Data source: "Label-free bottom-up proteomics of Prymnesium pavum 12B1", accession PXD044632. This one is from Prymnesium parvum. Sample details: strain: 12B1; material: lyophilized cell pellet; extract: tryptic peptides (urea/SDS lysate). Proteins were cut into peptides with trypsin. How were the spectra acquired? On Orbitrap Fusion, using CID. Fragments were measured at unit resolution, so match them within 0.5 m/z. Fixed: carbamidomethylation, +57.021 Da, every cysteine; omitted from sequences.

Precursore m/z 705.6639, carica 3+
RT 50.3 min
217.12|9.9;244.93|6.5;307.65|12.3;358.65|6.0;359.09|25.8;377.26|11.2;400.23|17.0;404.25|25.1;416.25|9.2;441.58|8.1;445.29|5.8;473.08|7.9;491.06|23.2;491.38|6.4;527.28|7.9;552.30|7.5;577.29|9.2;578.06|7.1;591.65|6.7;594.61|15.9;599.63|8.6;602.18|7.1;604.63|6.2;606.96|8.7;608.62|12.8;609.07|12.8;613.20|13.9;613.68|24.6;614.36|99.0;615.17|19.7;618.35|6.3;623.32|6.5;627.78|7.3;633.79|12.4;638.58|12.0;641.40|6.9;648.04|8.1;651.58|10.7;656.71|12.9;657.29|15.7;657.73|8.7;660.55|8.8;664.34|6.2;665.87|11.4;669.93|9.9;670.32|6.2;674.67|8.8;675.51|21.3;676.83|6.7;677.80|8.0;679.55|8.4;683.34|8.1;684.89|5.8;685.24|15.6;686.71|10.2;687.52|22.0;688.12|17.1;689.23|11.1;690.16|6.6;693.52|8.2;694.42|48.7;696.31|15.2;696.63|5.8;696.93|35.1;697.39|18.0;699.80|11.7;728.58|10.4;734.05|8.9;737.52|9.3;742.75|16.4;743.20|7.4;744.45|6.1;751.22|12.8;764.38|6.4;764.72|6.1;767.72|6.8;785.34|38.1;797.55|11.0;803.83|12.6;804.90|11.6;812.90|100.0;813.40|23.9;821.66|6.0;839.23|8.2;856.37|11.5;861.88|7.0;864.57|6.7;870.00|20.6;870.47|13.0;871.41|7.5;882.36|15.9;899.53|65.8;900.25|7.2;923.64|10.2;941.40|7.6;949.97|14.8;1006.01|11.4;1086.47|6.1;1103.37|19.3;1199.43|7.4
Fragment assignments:
404.25,y3 +TQR
614.36,y5 +PL
728.58,y6 +N
785.34,y7 +G
899.53,y8 +N
764.38,y14^2
812.90,y15^2 +P
870.00,y16^2 +N
949.97,y17^2 +C
217.12,b2 +DT
377.26,b3 +C
491.06,b4 +N
1103.37,b10
552.30,b10^2
609.07,b11^2 +I
665.87,b12^2 +N
694.42,b13^2 +G
751.22,b14^2 +N
856.37,b16^2 +PL
359.09,b3-18
473.08,b4-18
685.24,y12^2 or b13-18^2
699.80,precursor-18^3
615.17,y5 isotope
Best candidate: DTCNPSADKNINGNPLTQR
Estimated probability: 99%
PTMs: only the fixed ones | Calculated mass: 2113.9811 Da | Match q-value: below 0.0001 | Species: Prymnesium parvum